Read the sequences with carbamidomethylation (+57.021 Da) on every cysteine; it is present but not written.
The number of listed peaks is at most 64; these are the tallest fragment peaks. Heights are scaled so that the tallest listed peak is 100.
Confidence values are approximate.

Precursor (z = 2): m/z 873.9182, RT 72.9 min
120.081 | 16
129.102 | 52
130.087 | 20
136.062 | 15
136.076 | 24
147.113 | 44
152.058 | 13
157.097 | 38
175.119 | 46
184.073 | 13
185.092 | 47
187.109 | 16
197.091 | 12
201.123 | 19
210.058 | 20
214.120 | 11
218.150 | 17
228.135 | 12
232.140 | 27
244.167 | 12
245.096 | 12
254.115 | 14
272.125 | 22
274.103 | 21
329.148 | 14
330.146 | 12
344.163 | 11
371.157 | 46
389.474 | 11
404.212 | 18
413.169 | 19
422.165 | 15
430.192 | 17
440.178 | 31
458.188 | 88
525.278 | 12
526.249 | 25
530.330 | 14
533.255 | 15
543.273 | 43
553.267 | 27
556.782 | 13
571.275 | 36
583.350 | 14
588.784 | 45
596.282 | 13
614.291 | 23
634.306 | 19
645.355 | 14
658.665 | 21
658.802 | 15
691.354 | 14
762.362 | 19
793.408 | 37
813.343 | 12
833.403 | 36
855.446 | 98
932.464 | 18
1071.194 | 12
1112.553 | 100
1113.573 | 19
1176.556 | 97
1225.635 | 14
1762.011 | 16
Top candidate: SPSGELPM[+15.9949]VAQTEGEAK, probability 90% or SPSGELP[+15.9949]MVAQTEGEAK, probability 10%
The fragments leave the site open.
Formula: C72H119N19O29S | Monoisotopic mass: 1745.8142 Da | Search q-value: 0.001 | Protein match: Metaxin-1 homolog (mtx-1, O45503) | Measured neutral mass: 1745.822 Da | Residues whose order the peaks leave open: S1-P2, P7-M8, G14-E15
Fragment annotation for the leading candidate:
120.081 | 16 unassigned
129.102 | 52 y1-H2O+
130.087 | 20 y1-NH3+
136.062 | 15 unassigned
136.076 | 24 unassigned
147.113 | 44 y1+
152.058 | 13 unassigned
157.097 | 38 a2+
175.119 | 46 unassigned
184.073 | 13 unassigned
185.092 | 47 b2+
187.109 | 16 unassigned
197.091 | 12 unassigned
201.123 | 19 y2-NH3+
210.058 | 20 unassigned
214.120 | 11 unassigned
218.150 | 17 y2+
228.135 | 12 unassigned
232.140 | 27 unassigned
244.167 | 12 unassigned
245.096 | 12 int. PM[+15.9949]
254.115 | 14 b3-H2O+
272.125 | 22 b3+
274.103 | 21 int. SGE
329.148 | 14 b4+
330.146 | 12 unassigned
344.163 | 11 int. PM[+15.9949]V
371.157 | 46 int. PSGE
389.474 | 11 unassigned
404.212 | 18 y4+
413.169 | 19 unassigned
422.165 | 15 unassigned
430.192 | 17 a5+
440.178 | 31 b5-H2O+
458.188 | 88 b5+
525.278 | 12 unassigned
526.249 | 25 unassigned
530.330 | 14 unassigned
533.255 | 15 y5+
543.273 | 43 unassigned
553.267 | 27 b6-H2O+
556.782 | 13 y11-CH4SO++
571.275 | 36 b6+
583.350 | 14 unassigned
588.784 | 45 y11++
596.282 | 13 unassigned
614.291 | 23 unassigned
634.306 | 19 y6+
645.355 | 14 unassigned
658.665 | 21 unassigned
658.802 | 15 unassigned
691.354 | 14 unassigned
762.362 | 19 y7+
793.408 | 37 unassigned
813.343 | 12 unassigned
833.403 | 36 y8+
855.446 | 98 unassigned
932.464 | 18 y9+
1071.194 | 12 unassigned
1112.553 | 100 y11-CH4SO+
1113.573 | 19 unassigned
1176.556 | 97 y11+
1225.635 | 14 y12-CH4SO+
1762.011 | 16 unassigned

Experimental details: Organisms in this study: Caenorhabditis elegans and Homo sapiens. Protein cleavage by trypsin. Acquired on Q Exactive HF with HCD.